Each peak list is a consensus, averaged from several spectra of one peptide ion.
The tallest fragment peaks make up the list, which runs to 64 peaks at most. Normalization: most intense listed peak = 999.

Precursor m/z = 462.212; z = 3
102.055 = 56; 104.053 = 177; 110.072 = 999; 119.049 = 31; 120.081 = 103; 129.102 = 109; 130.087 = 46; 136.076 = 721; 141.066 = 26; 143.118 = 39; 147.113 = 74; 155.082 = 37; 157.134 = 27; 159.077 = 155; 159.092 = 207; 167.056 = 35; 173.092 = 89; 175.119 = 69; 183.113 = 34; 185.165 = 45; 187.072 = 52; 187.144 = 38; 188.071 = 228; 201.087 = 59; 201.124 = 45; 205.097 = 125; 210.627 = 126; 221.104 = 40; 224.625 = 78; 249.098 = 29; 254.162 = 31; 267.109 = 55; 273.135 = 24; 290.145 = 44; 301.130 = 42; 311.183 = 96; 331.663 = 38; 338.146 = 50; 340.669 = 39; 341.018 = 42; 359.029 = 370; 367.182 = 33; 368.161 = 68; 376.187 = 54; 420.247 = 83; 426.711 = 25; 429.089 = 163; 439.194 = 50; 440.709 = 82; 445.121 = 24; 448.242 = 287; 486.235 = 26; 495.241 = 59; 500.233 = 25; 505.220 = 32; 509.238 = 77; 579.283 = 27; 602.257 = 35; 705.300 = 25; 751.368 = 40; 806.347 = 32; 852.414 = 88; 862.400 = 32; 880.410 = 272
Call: RPGHMTAEHYW [99%]
Mods: none | Taxon: Escherichia coli | Order taken from the database: R1-P2
Fragment annotation:
102.055 = 56 Imm-E; 104.053 = 177 Imm-M; 110.072 = 999 Imm-H; 119.049 = 31 unassigned; 120.081 = 103 unassigned; 129.102 = 109 unassigned; 130.087 = 46 unassigned; 136.076 = 721 Imm-Y; 141.066 = 26 unassigned; 143.118 = 39 unassigned; 147.113 = 74 unassigned; 155.082 = 37 internal-PG; 157.134 = 27 unassigned; 159.077 = 155 unassigned; 159.092 = 207 Imm-W; 167.056 = 35 unassigned; 173.092 = 89 internal-TA; 175.119 = 69 unassigned; 183.113 = 34 unassigned; 185.165 = 45 unassigned; 187.072 = 52 unassigned; 187.144 = 38 unassigned; 188.071 = 228 unassigned; 201.087 = 59 internal-AE; 201.124 = 45 unassigned; 205.097 = 125 y1; 210.627 = 126 unassigned; 221.104 = 40 unassigned; 224.625 = 78 b4++; 249.098 = 29 internal-EH-H2O; 254.162 = 31 b2; 267.109 = 55 internal-EH; 273.135 = 24 internal-HY-CO; 290.145 = 44 b5++; 301.130 = 42 internal-HY; 311.183 = 96 b3; 331.663 = 38 b6-H2O++; 338.146 = 50 internal-AEH; 340.669 = 39 b6++; 341.018 = 42 unassigned; 359.029 = 370 unassigned; 367.182 = 33 b7-H2O++; 368.161 = 68 y2; 376.187 = 54 b7++; 420.247 = 83 a4; 426.711 = 25 unassigned; 429.089 = 163 unassigned; 439.194 = 50 internal-TAEH; 440.709 = 82 b8++; 445.121 = 24 unassigned; 448.242 = 287 b4; 486.235 = 26 unassigned; 495.241 = 59 unassigned; 500.233 = 25 b9-H2O++; 505.220 = 32 y3; 509.238 = 77 b9++; 579.283 = 27 b5; 602.257 = 35 unassigned; 705.300 = 25 y5; 751.368 = 40 b7; 806.347 = 32 y6; 852.414 = 88 a8; 862.400 = 32 b8-H2O; 880.410 = 272 b8

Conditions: The sample was sourced from Escherichia coli. The method of fragmentation was HCD.